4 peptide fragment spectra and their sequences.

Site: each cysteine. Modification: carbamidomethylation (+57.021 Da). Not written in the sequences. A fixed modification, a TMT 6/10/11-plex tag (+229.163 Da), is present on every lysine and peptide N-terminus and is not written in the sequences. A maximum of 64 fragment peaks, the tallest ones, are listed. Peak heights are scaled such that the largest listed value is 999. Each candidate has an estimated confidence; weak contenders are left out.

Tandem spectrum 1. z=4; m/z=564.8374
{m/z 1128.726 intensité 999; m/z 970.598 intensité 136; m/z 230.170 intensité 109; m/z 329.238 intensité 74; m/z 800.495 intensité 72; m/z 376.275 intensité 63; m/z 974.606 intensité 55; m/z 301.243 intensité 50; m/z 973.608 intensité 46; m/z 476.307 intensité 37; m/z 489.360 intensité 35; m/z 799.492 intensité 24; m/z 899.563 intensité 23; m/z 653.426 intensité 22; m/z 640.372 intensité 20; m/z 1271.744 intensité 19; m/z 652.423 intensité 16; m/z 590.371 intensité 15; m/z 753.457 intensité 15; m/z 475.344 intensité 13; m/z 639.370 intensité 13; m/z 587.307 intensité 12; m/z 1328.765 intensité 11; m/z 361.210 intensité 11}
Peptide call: MPEVDLKGPQIDVK (fairly confident, 90%)
Mods: only the fixed ones; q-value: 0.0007; Source protein: Protein AHNAK2 (AHNAK2, Q8IVF2)
Fragment ions:
376.275	y1
475.344	y2
590.371	y3
361.210	b1
587.307	b3
1271.744	b7
1328.765	b8
230.170	cleaved tag

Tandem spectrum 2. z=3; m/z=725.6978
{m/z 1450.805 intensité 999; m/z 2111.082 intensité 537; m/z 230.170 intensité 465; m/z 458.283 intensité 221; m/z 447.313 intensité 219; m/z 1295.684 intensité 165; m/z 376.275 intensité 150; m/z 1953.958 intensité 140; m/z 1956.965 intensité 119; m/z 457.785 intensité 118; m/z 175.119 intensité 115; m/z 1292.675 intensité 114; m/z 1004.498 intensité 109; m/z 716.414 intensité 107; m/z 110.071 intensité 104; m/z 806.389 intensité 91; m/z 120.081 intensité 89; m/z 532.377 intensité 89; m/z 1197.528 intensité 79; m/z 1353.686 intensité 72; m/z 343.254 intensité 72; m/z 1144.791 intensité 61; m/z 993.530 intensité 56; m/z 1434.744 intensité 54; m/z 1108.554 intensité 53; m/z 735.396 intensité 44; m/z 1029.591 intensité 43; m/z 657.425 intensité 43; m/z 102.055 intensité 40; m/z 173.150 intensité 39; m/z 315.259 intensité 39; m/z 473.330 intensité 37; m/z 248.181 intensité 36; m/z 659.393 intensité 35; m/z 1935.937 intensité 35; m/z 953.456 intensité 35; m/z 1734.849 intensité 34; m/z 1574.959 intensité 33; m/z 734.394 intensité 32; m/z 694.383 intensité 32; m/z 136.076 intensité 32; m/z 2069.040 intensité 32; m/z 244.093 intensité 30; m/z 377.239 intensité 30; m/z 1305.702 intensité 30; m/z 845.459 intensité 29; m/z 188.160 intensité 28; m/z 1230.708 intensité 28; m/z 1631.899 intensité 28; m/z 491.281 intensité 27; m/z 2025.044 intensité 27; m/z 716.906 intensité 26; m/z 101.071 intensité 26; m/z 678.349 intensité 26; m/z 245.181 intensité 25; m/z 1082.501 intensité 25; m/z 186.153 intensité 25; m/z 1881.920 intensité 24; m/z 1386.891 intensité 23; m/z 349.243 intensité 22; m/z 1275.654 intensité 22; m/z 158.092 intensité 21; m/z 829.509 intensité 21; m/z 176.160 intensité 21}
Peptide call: FNADEFEDM[Oxidation]VAEKR (fairly confident, 90%)
Mods: oxidation on M9; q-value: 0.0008; Source protein: Large ribosomal subunit protein uL16 (RPL10, P27635)
Fragment ions:
175.119	y1
532.377	y2
377.239	b1
491.281	b2
806.389	b5
953.456	b6
1082.501	b7
1197.528	b8
158.092	y1-NH3
1029.591	y7-CH4SO
1305.702	y9-CH4SO
1434.744	y10-CH4SO
1734.849	y13-CH4SO
349.243	a1
102.055	imm. E
120.081	imm. F
230.170	cleaved tag

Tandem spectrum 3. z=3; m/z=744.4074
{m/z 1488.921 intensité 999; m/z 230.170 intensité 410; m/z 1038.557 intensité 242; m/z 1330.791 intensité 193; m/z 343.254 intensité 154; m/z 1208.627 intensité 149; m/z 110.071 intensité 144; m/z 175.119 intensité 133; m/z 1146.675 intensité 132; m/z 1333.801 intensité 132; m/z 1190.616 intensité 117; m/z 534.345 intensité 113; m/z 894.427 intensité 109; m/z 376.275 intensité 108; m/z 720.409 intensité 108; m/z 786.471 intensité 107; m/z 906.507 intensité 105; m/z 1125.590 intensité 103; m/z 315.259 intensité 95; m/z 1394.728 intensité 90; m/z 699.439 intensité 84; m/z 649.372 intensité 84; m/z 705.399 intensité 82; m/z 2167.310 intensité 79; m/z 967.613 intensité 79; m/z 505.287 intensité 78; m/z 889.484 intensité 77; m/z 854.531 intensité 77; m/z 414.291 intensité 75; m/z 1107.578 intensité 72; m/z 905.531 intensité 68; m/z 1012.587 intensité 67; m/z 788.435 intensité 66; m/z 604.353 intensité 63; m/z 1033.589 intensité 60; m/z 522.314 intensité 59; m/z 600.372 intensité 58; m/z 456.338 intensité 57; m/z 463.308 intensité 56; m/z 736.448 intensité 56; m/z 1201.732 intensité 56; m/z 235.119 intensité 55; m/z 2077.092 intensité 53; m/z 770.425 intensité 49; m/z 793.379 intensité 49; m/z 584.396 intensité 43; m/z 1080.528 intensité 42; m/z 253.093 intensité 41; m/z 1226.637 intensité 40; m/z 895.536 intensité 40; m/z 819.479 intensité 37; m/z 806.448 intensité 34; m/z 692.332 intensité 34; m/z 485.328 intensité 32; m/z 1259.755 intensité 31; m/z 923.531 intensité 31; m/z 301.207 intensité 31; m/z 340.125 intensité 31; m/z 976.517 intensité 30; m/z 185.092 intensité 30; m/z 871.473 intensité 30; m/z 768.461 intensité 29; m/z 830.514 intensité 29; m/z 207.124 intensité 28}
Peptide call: LAWVSHDSTVSVADASK (confident, 99%)
Mods: only the fixed ones; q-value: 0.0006; Source protein: Actin-related protein 2/3 complex subunit 1A (ARPC1A, Q92747)
Fragment ions:
376.275	y1
463.308	y2
534.345	y3
649.372	y4
720.409	y5
819.479	y6
906.507	y7
343.254	b1
414.291	b2
600.372	b3
699.439	b4
786.471	b5
923.531	b6
1038.557	b7
1125.590	b8
1226.637	b9
889.484	y7-NH3
768.461	b5-H2O
1107.578	b8-H2O
1208.627	b9-H2O
1394.728	b11-H2O
315.259	a1
895.536	a6
340.125	SHD internal
110.071	imm. H
230.170	cleaved tag

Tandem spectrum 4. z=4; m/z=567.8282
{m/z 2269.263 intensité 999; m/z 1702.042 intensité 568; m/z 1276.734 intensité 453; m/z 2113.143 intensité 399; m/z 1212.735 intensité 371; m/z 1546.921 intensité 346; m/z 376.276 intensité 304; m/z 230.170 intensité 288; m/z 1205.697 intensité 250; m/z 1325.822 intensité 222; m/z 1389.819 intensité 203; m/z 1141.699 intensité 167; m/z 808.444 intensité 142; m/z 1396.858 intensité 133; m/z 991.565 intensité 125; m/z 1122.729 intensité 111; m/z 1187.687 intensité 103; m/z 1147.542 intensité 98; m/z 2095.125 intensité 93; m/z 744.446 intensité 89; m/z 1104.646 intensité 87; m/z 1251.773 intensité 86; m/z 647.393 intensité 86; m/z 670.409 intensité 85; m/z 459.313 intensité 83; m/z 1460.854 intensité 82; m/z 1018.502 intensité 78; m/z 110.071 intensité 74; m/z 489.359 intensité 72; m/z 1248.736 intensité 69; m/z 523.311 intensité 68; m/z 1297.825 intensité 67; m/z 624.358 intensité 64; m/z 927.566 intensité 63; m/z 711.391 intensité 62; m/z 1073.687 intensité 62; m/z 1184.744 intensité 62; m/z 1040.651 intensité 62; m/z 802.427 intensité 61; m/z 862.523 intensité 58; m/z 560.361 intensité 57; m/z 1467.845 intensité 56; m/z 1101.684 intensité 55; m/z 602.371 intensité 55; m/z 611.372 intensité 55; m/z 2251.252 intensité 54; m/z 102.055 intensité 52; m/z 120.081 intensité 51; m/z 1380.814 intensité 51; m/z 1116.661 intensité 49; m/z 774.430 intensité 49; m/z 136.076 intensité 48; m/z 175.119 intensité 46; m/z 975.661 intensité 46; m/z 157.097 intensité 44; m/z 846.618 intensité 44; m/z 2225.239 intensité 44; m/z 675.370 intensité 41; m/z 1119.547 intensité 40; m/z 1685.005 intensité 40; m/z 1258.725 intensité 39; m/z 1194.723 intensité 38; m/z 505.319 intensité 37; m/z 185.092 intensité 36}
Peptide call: M[Oxidation]QKEITALAPSTM[Oxidation]K (confident, 99%)
Mods: oxidation on M1 and oxidation on M13; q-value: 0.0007
Fragment ions:
376.276	y1
523.311	y2
624.358	y3
711.391	y4
808.444	y5
862.523	b3
991.565	b4
1104.646	b5
1205.697	b6
1276.734	b7
1389.819	b8
1460.854	b9
459.313	y2-CH4SO
560.361	y3-CH4SO
647.393	y4-CH4SO
744.446	y5-CH4SO
927.566	b4-CH4SO
1040.651	b5-CH4SO
1141.699	b6-CH4SO
1187.687	b6-H2O
1212.735	b7-CH4SO
1258.725	b7-H2O
1325.822	b8-CH4SO
1396.858	b9-CH4SO
1248.736	a7
102.055	imm. E
230.170	cleaved tag

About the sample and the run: Sampled organism(s): Homo sapiens. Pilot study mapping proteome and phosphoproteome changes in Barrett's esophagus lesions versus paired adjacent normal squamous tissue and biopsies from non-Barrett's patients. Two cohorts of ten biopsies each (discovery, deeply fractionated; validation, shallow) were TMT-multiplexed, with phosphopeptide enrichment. The digesting enzyme was trypsin. The instrument in this experiment was Q Exactive HF-X. Note that fragments of known charge are reported as if singly charged.